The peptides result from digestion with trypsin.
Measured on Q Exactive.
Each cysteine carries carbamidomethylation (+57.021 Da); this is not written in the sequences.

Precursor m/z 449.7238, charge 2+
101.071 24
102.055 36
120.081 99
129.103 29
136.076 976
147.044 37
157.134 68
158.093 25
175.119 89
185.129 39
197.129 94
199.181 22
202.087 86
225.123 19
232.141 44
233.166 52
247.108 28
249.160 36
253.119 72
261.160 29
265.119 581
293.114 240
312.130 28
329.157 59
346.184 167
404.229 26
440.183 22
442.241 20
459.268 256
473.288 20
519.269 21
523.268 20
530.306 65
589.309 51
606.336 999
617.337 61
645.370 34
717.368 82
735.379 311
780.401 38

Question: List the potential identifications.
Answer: YEFLNGR
Match confidence: 0.99

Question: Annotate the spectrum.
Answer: 102.055 -> E immonium | 120.081 -> F immonium | 136.076 -> Y immonium | 158.093 -> y1-NH3 | 175.119 -> y1 | 232.141 -> y2 | 233.166 -> int FL-CO | 261.160 -> int FL | 265.119 -> a2 | 293.114 -> b2 | 329.157 -> y3-NH3 | 346.184 -> y3 | 440.183 -> b3 | 442.241 -> y4-NH3 | 459.268 -> y4 | 589.309 -> y5-NH3 | 606.336 -> y5 | 717.368 -> y6-H2O | 735.379 -> y6

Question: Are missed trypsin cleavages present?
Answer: No site was missed.

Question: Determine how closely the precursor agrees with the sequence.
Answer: The calculated value is m/z 449.7245, and the resulting error is -1.6 ppm.

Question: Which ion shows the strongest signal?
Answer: mz=606.336; ion=y5; description=the last 5 residues (FLNGR), charge 1+

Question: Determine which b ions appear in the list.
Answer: b2 and b3.